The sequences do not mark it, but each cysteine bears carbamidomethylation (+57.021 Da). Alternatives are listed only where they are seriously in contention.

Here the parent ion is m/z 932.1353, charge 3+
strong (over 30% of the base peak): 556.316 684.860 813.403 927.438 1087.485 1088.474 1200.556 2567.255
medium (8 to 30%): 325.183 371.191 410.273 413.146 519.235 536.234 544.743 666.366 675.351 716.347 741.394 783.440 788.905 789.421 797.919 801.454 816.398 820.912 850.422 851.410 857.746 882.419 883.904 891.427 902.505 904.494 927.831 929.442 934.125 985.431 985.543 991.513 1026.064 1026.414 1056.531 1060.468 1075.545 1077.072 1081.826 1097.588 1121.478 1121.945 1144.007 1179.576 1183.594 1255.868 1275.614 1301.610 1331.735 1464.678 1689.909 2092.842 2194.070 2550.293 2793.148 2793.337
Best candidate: LNPIYSITTDVLYTICNPCGPVQR (confidence 0.99)
PTMs: only the fixed ones
Molecular formula: C123H196N32O38S2
Precursor mass error: +0.4 ppm
Bond coverage: 13 of 23
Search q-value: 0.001
Source protein: Heterogeneous nuclear ribonucleoprotein L (Hnrnpl, Q8R081)
Residues: 197-220
Protein's organism: Mus musculus
Measured neutral mass: 2793.384 Da
Order not fixed by the main ion series: L1-N2, I4-Y5, S6-I7, T9-L12, G20-R24
Annotation:
* 325.18 = b3
* 556.32 = y5
* 716.35 = y6
* 783.44 = b7-H2O
* 801.45 = b7
* 813.40 = y7
* 902.51 = b8
* 927.44 = y8
* 985.54 = b9-H2O
* 1087.49 = y9
* 1200.56 = y10
* 1275.61 = y22-NH3 2+
* 1301.61 = y11
* 1464.68 = y12
* 1689.91 = b15-H2O
* 2194.07 = y19
* 2567.26 = y22

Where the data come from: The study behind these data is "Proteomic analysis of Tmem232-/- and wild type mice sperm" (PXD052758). Organism of origin: Mus musculus. Sample conditions: material: sperm from caudal epididymis; time: 8 weeks old; multiplexed genotypes: Tmem232 knockout and wild type. The peptides come from proteins digested with trypsin. The instrument was timsTOF Pro. The peak lists were processed by MaxQuant, which moves fragments of known charge to their 1+ m/z.